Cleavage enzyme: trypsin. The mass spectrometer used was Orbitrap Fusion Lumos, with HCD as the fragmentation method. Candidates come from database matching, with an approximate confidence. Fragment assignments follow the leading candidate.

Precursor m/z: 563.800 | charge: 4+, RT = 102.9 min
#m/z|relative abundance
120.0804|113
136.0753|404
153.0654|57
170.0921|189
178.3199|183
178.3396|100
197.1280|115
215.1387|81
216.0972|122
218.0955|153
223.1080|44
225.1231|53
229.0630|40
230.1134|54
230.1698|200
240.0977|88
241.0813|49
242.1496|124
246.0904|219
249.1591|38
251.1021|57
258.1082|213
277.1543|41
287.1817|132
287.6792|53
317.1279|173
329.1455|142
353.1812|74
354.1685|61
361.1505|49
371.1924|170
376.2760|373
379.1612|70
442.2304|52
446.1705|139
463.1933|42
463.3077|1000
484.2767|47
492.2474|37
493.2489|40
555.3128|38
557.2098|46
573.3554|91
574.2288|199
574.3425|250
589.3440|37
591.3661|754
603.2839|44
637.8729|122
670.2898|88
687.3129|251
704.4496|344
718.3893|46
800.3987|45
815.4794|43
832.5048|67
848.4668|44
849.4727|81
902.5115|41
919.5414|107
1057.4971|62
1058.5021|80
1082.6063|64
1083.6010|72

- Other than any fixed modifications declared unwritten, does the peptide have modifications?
  Yes. Mods: a TMT 6/10/11-plex tag on K17.

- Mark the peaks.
  y1 +K(+229.16) 376.2760, y2 +S 463.3077, y3 +Q 591.3661, y4 +I 704.4496, y5 +Q 832.5048, y6 +S 919.5414, y7 +Y 1082.6063, b2 +NM 246.0904, b3 +A 317.1279, b4 +E 446.1705, b5 +Q 574.2288, b6 +I 687.3129, b7 +I 800.3987, b9 +QE 1057.4971, y3-H2O 573.3554, y3-NH3 574.3425, y3-H2O++ 287.1817, y5-NH3 815.4794, y6-NH3 902.5115, y8-H2O++ 589.3440, y10-NH3++ 718.3893, b2-NH3 229.0630, b6-NH3 670.2898, a2 218.0955, SQ internal 216.0972, YS-CO internal 223.1080, EQ-CO internal 230.1134, EQ-H2O internal 240.0977, QI internal 242.1496, IY-CO internal 249.1591, YS internal 251.1021, EQ internal 258.1082, IY internal 277.1543, AEQ internal 329.1455, EQI-H2O internal 353.1812, YSQ-H2O internal 361.1505, EQI internal 371.1924, YSQ internal 379.1612, AEQI internal 442.2304, EQII internal 484.2767, IYSQ internal 492.2474, Imm-Y 136.0753, intact tag 230.1698, b9 M+1 1058.5021, y7 M+1 1083.6010

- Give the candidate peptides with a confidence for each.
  {"NMAEQIIQEIYSQIQSK(+229.16)": "firm, 99%"}

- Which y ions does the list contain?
  y1, y2, y3, y4, y5, y6 and y7.